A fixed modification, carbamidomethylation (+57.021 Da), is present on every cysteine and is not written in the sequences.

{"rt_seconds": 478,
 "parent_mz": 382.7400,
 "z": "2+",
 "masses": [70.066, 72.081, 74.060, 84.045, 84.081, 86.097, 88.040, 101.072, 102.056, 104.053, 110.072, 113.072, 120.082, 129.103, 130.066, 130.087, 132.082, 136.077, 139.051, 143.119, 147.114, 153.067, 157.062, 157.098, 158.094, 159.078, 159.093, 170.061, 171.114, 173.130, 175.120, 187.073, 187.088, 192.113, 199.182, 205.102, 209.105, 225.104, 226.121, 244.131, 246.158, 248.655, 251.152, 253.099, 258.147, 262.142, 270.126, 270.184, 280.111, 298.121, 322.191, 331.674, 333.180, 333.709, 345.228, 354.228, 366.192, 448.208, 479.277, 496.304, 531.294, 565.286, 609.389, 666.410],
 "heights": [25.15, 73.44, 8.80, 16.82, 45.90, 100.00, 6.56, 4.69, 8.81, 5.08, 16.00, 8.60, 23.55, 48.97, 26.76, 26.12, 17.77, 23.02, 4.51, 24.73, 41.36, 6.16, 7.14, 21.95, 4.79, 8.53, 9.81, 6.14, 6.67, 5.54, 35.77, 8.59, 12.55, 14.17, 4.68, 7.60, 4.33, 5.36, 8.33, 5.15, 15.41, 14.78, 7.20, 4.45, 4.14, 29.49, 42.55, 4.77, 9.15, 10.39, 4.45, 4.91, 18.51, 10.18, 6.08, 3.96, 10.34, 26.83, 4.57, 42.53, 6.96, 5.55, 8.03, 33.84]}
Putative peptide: KYGVGIK 0.60 / none of these 0.40
Observed mass: 763.465 Da
Marked peaks:
- V immonium, 72.081
- K-NH3 immonium, 84.081
- L/I immonium, 86.097
- y1-H2O, 129.103
- y1-NH3, 130.087
- Y immonium, 136.077
- y1, 147.114
- int(VGI), 270.184

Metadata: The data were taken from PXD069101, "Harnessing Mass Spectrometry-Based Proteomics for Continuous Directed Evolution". Source species: Saccharomyces cerevisiae. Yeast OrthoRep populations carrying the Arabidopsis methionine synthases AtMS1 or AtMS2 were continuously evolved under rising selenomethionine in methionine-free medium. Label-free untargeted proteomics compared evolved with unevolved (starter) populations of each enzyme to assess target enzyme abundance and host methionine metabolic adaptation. Freeze-dried yeast cells lysed in SDS buffer with heat and sonication, SP3 trypsin digestion; nanoflow C18 reversed-phase LC (26 min gradient) on Orbitrap Fusion, DDA, label-free (MaxQuant LFQ). Sample details: method: nano C18 LC, Orbitrap Fusion DDA, label-free. Proteins were proteolysed with trypsin. Fragment ions were generated by HCD.